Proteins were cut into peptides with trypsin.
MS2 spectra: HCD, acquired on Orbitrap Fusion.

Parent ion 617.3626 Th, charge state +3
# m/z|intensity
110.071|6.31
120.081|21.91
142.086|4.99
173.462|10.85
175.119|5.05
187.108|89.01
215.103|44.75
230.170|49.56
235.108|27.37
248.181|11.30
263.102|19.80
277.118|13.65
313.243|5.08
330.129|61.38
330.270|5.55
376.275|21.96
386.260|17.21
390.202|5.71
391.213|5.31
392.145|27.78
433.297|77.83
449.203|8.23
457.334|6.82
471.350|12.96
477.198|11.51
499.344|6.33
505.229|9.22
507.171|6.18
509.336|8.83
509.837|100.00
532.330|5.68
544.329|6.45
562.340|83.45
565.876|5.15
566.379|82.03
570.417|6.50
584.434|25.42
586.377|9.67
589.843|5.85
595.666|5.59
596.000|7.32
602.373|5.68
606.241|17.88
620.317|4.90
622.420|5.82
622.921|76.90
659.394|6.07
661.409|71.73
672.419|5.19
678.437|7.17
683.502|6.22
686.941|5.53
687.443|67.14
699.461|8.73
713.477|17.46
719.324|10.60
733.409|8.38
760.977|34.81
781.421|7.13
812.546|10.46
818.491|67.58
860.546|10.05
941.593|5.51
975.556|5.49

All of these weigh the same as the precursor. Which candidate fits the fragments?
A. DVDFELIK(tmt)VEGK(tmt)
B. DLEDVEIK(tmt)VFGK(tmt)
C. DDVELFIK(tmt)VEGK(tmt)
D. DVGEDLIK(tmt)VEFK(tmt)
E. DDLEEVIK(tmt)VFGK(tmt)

Choose A, DVDFELIK(tmt)VEGK(tmt). b and y ion matches: 15 for A, 2 for B, 9 for C, 3 for D and 2 for E.

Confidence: confident, 99%
Peak annotations:
mz,ion
120.081,imm(F)
187.108,a2
215.103,b2
230.170,whole tag
235.108,internal DF-CO
263.102,internal DF
277.118,internal FE
330.129,b3
376.275,y1
390.202,internal FEL
392.145,internal DFE
433.297,y2
449.203,a4
457.334,internal K(tmt)V
471.350,internal IK(tmt)
477.198,b4
505.229,internal DFEL
509.837,y5^2+
544.329,y3-H2O
562.340,y3
566.379,y6^2+
570.417,internal IK(tmt)V
584.434,internal LIK(tmt)
586.377,internal K(tmt)VE
606.241,b5
622.921,y7^2+
661.409,y4
678.437,y8-H2O^2+
683.502,internal LIK(tmt)V
687.443,y8^2+
699.461,internal IK(tmt)VE
713.477,internal ELIK(tmt)
719.324,b6
760.977,y9^2+
818.491,y10^2+